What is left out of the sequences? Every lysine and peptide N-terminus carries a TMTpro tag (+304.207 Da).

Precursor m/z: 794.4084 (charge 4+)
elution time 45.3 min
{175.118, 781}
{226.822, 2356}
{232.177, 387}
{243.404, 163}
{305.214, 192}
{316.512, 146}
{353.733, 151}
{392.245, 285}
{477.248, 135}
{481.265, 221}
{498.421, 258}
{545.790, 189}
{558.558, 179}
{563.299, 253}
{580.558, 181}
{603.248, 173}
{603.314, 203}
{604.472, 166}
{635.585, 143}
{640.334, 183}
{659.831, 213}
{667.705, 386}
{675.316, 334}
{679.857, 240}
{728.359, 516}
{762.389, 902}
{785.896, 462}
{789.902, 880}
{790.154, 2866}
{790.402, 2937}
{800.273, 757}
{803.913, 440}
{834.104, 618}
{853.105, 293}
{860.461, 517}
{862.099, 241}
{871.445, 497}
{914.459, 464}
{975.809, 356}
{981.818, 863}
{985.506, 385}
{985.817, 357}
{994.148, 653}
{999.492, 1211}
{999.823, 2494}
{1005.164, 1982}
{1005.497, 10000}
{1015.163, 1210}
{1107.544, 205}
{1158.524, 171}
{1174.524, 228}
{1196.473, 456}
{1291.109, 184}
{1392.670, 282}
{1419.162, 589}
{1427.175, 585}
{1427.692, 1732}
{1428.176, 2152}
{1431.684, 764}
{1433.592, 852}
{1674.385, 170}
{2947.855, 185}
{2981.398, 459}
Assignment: EELERENNHLKEQQNGWQER
ID confidence: very high
Elemental formula: C122[13C]14H214N38[15N]4O45; Error: -1.7 ppm; Bonds covered: 11 of 19; Order taken from the database: L3-R5, E12-N15, W17-E19
Assigned peaks: {"y1+": 175.118, "y5+": 675.316, "y9+": 1174.524, "y10++": 803.913, "y11++": 860.461, "y15++": 1107.544, "y18+++": 871.445, "y19+++": 914.459, "b2+": 563.299, "b5++": 481.265, "b6++": 545.790, "b8++": 659.831, "b9++": 728.359, "b11+++": 667.705, "b15+++": 834.104, "b16+++": 853.105, "precursor-H2O++++": 789.902, "precursor-NH3++++": 790.154, "tag ion": 305.214, "precursor-NH3++++ M+1": 790.402}

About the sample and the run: Protease used: trypsin. MS instrument: Orbitrap Fusion Lumos.